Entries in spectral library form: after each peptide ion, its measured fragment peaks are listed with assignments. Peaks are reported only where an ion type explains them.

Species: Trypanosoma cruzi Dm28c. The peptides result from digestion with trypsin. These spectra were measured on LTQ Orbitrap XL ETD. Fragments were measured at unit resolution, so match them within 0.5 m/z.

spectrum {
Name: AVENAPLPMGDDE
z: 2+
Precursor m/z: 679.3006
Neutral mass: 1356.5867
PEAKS
{263.00, 131} y2 | {414.14, 193} b4 | {417.13, 136} y4-H2O | {435.17, 214} y4 | {468.26, 192} b5-NH3 | {485.27, 571} b5 |
{486.28, 160} b5 isotope | {566.25, 242} y5 | {695.37, 1000} b7 | {696.39, 308} b7 isotope | {775.43, 111} b8-NH3 | {776.42, 117} y7 |
{855.39, 104} y8-H2O | {873.39, 910} y8 | {874.38, 289} y8 isotope | {923.53, 234} b9 | {924.54, 142} b9 isotope | {944.40, 516} y9 |
{945.39, 251} y9 isotope | {963.49, 278} b10-NH3
}
Est. probability: 99%